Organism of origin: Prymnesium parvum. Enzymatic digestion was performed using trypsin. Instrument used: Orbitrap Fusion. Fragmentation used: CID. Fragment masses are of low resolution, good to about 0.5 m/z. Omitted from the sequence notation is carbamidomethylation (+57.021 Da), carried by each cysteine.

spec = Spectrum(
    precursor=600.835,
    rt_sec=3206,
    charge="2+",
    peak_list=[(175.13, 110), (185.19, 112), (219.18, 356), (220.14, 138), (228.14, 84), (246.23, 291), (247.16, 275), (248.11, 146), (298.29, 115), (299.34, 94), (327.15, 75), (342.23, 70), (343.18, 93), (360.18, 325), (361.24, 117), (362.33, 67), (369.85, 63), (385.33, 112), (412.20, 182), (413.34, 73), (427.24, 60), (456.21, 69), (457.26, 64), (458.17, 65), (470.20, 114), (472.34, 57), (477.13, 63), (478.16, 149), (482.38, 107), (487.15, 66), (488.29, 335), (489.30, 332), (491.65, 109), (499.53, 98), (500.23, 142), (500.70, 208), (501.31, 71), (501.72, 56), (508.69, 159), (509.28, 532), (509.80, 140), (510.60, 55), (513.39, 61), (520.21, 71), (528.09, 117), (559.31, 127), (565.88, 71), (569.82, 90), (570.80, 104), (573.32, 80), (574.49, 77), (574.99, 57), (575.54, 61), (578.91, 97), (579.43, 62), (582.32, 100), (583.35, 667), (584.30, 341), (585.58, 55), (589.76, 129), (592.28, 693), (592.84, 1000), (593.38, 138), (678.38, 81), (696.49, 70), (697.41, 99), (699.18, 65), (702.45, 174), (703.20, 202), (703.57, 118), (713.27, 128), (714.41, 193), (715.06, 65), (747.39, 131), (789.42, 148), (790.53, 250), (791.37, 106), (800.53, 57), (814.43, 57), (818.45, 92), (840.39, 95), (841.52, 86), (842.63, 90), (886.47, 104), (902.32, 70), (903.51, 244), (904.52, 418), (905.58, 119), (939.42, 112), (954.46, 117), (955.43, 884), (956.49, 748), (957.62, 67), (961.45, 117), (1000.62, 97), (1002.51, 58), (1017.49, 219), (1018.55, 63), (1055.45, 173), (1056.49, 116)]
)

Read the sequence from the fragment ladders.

The precursor sits at m/z 600.835 with charge 2+, so the neutral mass is 1199.655 Da.

The y series is read from the C-terminus and starts from water plus a proton (19.018):
y1 175.13: +156.11 = R
y2 246.23: +71.10 = A
y3 360.18: +113.95 = N
y4 488.29: +128.11 = K/Q
y6 702.45: +214.16 = a gap that could be D + V, or L/I + T
y7 789.42: +86.97 = S
y8 903.51: +114.09 = N
Mass difference, last y ion to MH+: 297.15 = a gap that could be C(+57.02) + H

b ions in order from the N-terminus, measured from a proton (1.007):
b2 185.19: +184.18 = a gap that could be A + L/I, or P + S
b3 298.29: +113.10 = L/I
b4 412.20: +113.91 = N
b 955.43: +543.23 = a gap, not read here
From the final b ion to the full peptide (MH+, water subtracted): 227.22 = a gap that could be A + R, or K/Q + V, or L/I + N

That gives {184.18}LNS{214.16}(K/Q)NAR; these steps do not settle the rest. Read L as L or I.

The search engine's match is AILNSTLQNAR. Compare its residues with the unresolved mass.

- AI: calculated 184.121, observed 184.18
- TL: calculated 214.132, observed 214.16
Whole peptide: calculated 1199.662 Da, measured 1199.655.

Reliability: 99%
Labelled peaks: 175.13 (y1); 185.19 (b2); 228.14 (y2-H2O); 246.23 (y2); 298.29 (b3); 342.23 (y3-H2O); 360.18 (y3); 412.20 (b4); 488.29 (y4); 582.32 (b6-H2O); 592.28 (p-H2O++); 696.49 (b7-NH3); 702.45 (y6); 789.42 (y7); 886.47 (y8-NH3); 903.51 (y8); 955.43 (b9)